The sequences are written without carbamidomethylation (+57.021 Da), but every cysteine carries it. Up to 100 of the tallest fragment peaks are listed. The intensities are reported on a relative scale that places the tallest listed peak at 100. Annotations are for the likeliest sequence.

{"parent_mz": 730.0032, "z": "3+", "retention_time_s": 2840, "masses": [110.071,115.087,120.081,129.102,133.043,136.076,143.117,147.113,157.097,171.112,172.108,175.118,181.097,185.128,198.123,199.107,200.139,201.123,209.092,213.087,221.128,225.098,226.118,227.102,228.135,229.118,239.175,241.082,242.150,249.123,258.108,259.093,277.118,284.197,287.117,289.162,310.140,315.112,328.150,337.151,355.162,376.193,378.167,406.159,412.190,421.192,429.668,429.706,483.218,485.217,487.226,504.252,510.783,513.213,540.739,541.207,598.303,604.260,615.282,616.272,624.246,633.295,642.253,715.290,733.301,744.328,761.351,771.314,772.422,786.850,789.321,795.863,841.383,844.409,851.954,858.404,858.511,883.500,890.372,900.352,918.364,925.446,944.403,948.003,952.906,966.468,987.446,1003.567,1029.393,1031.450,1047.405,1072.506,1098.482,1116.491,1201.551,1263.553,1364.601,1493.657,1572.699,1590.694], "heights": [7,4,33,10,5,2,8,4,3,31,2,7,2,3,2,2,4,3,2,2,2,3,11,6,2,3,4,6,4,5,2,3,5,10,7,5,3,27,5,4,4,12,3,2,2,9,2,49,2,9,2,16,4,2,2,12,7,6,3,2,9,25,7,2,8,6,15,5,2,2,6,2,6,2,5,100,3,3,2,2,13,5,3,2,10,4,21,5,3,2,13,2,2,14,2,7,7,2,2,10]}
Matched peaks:
175.118: y1 +R
289.162: y2 +N
376.193: y3 +S
504.252: y4 +Q
633.295: y5 +E
761.351: y6 +Q
858.404: y7 +P
429.706: y7^2
987.446: y8 +E
1116.491: y9 +E
1263.553: y10 +F
1364.601: y11 +T
1493.657: y12 +E
1590.694: y13 +P
795.863: y13^2
952.906: y16^2 +PGC
171.112: b2 +VA
284.197: b3 +I
598.303: b6 +PGC
925.446: b9 +PET
1072.506: b10 +F
1201.551: b11 +E
487.226: y4-NH3
615.282: y5-H2O
616.272: y5-NH3
744.328: y6-NH3
841.383: y7-NH3
421.192: y7-NH3^2
485.217: y8-H2O^2
1098.482: y9-H2O
1572.699: y13-H2O
786.850: y13-H2O^2
944.403: y16-NH3^2
143.117: a2
185.128: int. AI
198.123: int. PQ-CO
199.107: int. PE-CO
209.092: int. PE-H2O
221.128: int. TF-CO
226.118: int. PQ
227.102: int. PE
241.082: int. EE-H2O
249.123: int. TF
258.108: int. QE
259.093: int. EE
277.118: int. FE
310.140: int. PET-H2O
315.112: int. PGC
328.150: int. PET
337.151: int. EPQ-H2O
355.162: int. EPQ
378.167: int. ETF
406.159: int. FEE
483.218: int. PQEQ
541.207: int. PGCPE
604.260: int. PETFE
642.253: int. PGCPET
733.301: int. PETFEE
120.081: imm F
133.043: imm C(cam)
Candidate: VAIPGCPETFEEPQEQSNR
Probability: 99%
Formula: C92H142N26O34S | Matched intensity: 78% | Bond coverage: 15 of 18 | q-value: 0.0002 | Measured neutral mass: 2186.988 Da | Order taken from the database: V1-A2, P4-C6

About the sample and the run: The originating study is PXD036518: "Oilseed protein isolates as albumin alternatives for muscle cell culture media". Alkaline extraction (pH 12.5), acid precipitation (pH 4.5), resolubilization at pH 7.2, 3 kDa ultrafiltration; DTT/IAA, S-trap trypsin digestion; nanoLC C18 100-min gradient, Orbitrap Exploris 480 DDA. The sample: organism: Glycine max; material: soybean protein isolate; extract: alkaline extraction, acid precipitation, soluble at pH 7.2, ultrafiltration 3 kDa. The peptides result from digestion with trypsin. Mass spectrometer: Orbitrap Exploris 480. Fragmentation method: HCD.